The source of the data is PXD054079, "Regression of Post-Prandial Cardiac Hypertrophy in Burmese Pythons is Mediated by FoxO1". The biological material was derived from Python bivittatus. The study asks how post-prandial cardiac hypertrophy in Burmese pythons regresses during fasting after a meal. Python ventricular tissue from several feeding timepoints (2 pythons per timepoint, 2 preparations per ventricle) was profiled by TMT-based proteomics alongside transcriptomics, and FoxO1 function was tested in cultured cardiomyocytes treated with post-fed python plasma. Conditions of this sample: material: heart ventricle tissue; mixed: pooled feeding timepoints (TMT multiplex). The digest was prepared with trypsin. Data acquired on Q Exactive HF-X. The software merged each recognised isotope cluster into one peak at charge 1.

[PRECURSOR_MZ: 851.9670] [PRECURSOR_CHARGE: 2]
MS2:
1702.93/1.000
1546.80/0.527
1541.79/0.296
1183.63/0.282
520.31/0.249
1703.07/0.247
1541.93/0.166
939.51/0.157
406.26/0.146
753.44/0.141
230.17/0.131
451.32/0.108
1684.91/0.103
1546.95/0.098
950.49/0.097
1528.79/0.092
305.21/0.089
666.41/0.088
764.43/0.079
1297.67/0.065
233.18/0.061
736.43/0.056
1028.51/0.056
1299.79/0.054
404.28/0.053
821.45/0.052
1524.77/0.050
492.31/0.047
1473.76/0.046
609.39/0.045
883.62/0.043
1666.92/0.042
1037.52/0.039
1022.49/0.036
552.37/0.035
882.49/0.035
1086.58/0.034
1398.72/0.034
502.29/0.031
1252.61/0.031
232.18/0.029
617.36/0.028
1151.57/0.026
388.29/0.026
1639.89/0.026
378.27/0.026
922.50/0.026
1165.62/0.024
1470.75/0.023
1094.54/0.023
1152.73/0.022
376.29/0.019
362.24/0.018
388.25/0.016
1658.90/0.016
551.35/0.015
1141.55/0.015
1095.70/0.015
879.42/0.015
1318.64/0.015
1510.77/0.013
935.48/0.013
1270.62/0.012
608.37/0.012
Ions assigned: 451.32 (y1 +K[TMTpro]); 552.37 (y2 +T); 609.39 (y3 +G); 666.41 (y4 +G); 753.44 (y5 +S); 882.49 (y6 +E); 939.51 (y7 +G); 1086.58 (y8 +F); 1183.63 (y9 +P); 1297.67 (y10 +N); 406.26 (b1 +[TMTpro]-T); 520.31 (b2 +N); 617.36 (b3 +P); 764.43 (b4 +F); 821.45 (b5 +G); 950.49 (b6 +E); 1037.52 (b7 +S); 1094.54 (b8 +G); 1151.57 (b9 +G); 1252.61 (b10 +T); 1165.62 (y9-18); 502.29 (b2-18); 378.27 (a1); 492.31 (a2); 736.43 (a4); 922.50 (a6); 1702.93 (precursor); 305.21 (intact tag)
Ranked matches:
1. [TMTpro]-TNPFGESGGTK[TMTpro]	99%
Mods: a TMTpro tag on the N-terminus and a TMTpro tag on K11
Monoisotopic mass: 1701.9183 Da
Precursor error: +0.7 ppm
Protein match: DCC-interacting protein 13-alpha (APPL1, A0A9F2WJC9)
Residues: 478-488
Observed mass: 1701.919 Da